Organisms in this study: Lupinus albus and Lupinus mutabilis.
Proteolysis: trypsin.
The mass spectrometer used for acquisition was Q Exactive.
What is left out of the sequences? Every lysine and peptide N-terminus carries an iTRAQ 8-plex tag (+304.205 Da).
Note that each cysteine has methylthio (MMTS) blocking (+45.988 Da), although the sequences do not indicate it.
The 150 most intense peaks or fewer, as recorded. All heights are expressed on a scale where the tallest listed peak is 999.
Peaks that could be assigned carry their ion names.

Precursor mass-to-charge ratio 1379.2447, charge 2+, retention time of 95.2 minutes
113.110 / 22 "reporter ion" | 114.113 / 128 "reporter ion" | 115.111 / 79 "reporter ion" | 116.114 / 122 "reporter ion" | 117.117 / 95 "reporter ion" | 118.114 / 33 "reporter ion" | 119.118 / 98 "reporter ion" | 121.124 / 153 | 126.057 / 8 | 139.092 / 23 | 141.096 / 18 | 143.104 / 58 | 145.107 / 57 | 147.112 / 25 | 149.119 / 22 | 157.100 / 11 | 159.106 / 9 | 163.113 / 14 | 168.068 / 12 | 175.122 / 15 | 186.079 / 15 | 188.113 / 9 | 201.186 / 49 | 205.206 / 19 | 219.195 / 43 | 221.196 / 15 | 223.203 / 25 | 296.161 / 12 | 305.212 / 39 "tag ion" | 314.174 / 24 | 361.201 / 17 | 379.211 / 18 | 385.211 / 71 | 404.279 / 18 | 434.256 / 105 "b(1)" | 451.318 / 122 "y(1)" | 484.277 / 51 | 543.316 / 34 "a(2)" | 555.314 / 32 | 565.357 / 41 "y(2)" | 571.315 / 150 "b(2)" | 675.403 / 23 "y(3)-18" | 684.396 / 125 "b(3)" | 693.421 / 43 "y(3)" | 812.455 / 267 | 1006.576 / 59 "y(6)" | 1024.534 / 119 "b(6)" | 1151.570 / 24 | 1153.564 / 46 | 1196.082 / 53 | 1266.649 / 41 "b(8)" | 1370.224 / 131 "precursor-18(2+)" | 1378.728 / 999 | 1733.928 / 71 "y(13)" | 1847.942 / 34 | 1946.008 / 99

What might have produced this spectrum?
EHLEPNLEGLTVDEAIQNK
Match probability: 99%
Lower-ranked matches: none

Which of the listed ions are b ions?
b1, b2, b3, b6 and b8.

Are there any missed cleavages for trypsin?
Missed cleavages: none.

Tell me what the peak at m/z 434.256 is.
Identity of m/z 434.256: b(1) - the first residue (E), charge 1+.